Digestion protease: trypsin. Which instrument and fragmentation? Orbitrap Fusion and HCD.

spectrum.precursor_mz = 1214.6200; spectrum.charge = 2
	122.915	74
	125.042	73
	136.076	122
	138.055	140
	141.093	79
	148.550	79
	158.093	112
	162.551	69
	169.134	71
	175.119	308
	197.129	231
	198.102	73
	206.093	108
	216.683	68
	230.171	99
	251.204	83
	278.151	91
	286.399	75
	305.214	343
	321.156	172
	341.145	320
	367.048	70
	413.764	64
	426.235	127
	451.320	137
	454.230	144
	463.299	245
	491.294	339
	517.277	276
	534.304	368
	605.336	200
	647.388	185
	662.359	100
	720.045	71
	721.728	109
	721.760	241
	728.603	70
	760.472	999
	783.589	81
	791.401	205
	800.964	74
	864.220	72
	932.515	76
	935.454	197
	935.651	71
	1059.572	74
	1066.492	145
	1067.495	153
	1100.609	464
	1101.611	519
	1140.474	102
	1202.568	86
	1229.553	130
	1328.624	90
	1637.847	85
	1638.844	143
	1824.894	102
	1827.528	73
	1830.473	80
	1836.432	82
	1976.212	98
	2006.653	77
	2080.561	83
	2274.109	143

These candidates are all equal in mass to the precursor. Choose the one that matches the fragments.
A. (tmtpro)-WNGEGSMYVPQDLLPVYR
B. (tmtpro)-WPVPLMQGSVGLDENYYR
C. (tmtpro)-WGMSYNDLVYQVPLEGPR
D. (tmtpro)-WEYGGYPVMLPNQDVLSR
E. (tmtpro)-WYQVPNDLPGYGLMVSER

A - (tmtpro)-WNGEGSMYVPQDLLPVYR. b and y ion matches: 14 for A, 2 for B, 2 for C, 2 for D and 4 for E.

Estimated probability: 99%
Peaks accounted for:
mz,ion
136.08,Imm-Y
158.09,y1-NH3+
169.13,VP-CO internal
175.12,y1+
197.13,VP internal
305.21,intact tag
321.16,y2-NH3+
341.15,PQD internal
454.23,PQDL internal
463.30,a1+
491.29,b1+
517.28,y4-NH3+
534.30,y4+
605.34,b2+
647.39,y5+
662.36,b3+
760.47,y6+
791.40,b4+
935.45,b6+
1066.49,b7+
1067.50,b7+ 13C
1100.61,y9+
1101.61,y9+ 13C
1229.55,b8+
1328.62,b9+
1637.85,y14+
1638.84,y14+ 13C